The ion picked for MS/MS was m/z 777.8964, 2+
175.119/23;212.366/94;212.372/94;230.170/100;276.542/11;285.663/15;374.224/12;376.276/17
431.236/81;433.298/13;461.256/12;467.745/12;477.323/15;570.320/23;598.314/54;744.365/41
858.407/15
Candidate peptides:
* (tmt)-GSSHVNPTDANAR (very strong)
Molecular formula: C60[13C]4H104N21[15N]O23
Backbone bonds with an ion: 7 of 12
Source protein: Polymeric immunoglobulin receptor (Pigr, O70570)
Residues: 570-582
Species: Mus musculus
Measured neutral mass: 1553.778 Da
Annotated peaks: 175.119: y1, 230.170: cleaved tag, 374.224: b2, 431.236: y4, 461.256: b3, 570.320: a4, 598.314: b4, 744.365: y7, 858.407: y8

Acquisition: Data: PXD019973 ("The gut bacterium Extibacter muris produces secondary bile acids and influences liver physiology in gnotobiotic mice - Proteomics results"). The biological material was derived from Mus musculus. The sample: material: liver. The digesting enzyme was trypsin. Acquisition instrument: Q Exactive HF.